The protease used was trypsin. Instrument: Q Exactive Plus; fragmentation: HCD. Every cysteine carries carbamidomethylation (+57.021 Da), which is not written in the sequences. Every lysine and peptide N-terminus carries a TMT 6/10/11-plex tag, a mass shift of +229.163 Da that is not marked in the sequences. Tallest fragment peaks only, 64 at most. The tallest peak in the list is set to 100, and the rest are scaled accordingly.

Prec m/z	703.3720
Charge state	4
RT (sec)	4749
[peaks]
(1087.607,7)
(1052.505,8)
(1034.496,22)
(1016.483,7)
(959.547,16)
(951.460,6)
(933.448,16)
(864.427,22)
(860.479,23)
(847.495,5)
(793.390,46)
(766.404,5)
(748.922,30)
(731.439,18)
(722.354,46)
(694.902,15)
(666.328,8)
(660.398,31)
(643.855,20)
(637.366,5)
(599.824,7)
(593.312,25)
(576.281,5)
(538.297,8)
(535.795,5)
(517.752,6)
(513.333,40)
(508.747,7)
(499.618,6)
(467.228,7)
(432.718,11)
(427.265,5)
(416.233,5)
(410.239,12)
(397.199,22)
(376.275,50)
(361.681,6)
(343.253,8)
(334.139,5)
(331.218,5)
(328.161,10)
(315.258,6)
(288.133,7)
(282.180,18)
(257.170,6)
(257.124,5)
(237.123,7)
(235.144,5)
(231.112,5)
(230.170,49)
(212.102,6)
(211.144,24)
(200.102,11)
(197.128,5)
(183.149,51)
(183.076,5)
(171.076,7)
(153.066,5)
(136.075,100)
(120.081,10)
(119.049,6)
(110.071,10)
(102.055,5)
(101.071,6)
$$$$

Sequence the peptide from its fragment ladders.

For precursor m/z 703.3720 and charge 4+: neutral mass 2809.459 Da.

Starting from water plus a proton (19.018), the y series reads from the C-terminus:
y1 376.275: +357.257 = K(+229.16)
y2 513.333: +137.058 = H
y3 660.398: +147.065 = F
y4 731.439: +71.041 = A
y5 860.479: +129.040 = E
y6 959.547: +99.068 = V
y7 1087.607: +128.060 = Q
Taking the last y ion from MH+ leaves 1722.86 = an open gap

b-ion series, N-terminus onward, starting at 1.007 (a proton):
b1 331.218: +330.211 = T with the terminal +229.16
b3 593.312: +262.094 = a gap consistent with D + F, or M + M
b4 722.354: +129.042 = E
b5 793.390: +71.036 = A
b6 864.427: +71.037 = A
b7 951.460: +87.033 = S
b8 1052.505: +101.045 = T

b 1052.505 plus y 1087.607 differs from the neutral mass plus two protons by 671.36 = an open gap

Together the steps give T<gap 262.094>EAAST<gap 671.36>QVEAFHK, with each open stretch written as its mass.

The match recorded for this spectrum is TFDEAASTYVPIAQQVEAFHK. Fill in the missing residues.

Gap 262.094 -> FD (262.095)
Gap 671.36 -> YVPIAQ (671.364)
The peptide's calculated mass is 2809.469 Da.

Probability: 99%
Peaks accounted for: {"101.071": "imm(Q)", "102.055": "imm(E)", "110.071": "imm(H)", "120.081": "imm(F)", "136.075": "imm(Y)", "183.149": "PI-28 internal", "197.128": "VP internal", "200.102": "AQ internal", "211.144": "PI internal", "230.170": "cleaved tag", "257.124": "QQ internal", "257.170": "y2^2", "282.180": "PIA internal", "328.161": "AQQ internal", "331.218": "b1", "376.275": "y1", "410.239": "PIAQ internal", "499.618": "y11^3", "513.333": "y2", "535.795": "y7-17^2", "538.297": "PIAQQ internal", "593.312": "b3", "599.824": "y8-17^2", "637.366": "PIAQQV internal", "643.855": "y9^2", "660.398": "y3", "722.354": "b4", "731.439": "y4", "748.922": "y11^2", "793.390": "b5", "860.479": "y5", "864.427": "b6", "933.448": "b7-18", "951.460": "b7", "959.547": "y6", "1034.496": "b8-18", "1052.505": "b8", "1087.607": "y7"}